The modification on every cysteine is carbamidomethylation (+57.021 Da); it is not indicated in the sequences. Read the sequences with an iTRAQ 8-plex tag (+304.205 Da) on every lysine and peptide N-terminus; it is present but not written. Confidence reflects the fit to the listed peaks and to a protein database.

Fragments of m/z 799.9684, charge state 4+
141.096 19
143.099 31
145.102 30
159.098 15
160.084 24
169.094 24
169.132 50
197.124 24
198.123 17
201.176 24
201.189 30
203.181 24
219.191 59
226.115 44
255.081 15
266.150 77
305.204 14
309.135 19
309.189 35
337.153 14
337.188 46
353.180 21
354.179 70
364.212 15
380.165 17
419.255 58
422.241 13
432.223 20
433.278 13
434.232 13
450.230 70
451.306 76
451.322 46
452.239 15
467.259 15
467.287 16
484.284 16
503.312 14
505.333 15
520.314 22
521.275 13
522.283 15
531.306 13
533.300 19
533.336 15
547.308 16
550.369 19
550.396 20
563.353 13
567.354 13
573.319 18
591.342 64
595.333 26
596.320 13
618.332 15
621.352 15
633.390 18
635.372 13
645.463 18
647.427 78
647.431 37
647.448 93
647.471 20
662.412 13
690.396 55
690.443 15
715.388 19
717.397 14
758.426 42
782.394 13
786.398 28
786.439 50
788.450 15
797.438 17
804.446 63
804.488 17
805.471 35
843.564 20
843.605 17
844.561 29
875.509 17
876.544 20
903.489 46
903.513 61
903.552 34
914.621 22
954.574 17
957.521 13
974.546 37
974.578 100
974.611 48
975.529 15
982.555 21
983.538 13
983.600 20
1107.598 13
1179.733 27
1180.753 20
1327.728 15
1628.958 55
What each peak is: y1 451.322, y2 550.396, y3 647.448, y5 843.564, y9 1179.733, y14 1628.958, b1 419.255, b3 591.342, b4 690.396, b5 804.446, b6 903.513, b7 974.546, b10 1327.728, y8-17^2 533.336, b3-18 573.319, b5-18 786.439, b7-17 957.521, a3 563.353, a4 662.412, internal PPA 266.150, internal PPAA 337.188, internal PAPS 353.180, internal PQQ 354.179, internal PPAPS 450.230, internal PQQL 467.259
Suggested sequence: NTAVNVAPQQLQPPAPSPPAAPVPVK, 99%
Modified residues: only the fixed ones
Formula: C131[13C]14H238N38[15N]2O40
Calculated monoisotopic mass: 3195.8229 Da
Intensity explained: 36%
Cleavages seen: 13 of 25
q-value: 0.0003
Residues the ladder does not order: T2-A3, P8-Q10, L11-Q12, P13-S17, P18-A21, P22-V23

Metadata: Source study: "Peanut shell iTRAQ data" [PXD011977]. Organism(s): Arachis hypogaea. Sample conditions: run type: fraction series; material: shell; extract: high-pH reversed-phase peptide fraction; itraq channels: mixed treatment conditions. Digestion enzyme: trypsin. The mass spectrometer used for acquisition was TripleTOF 5600.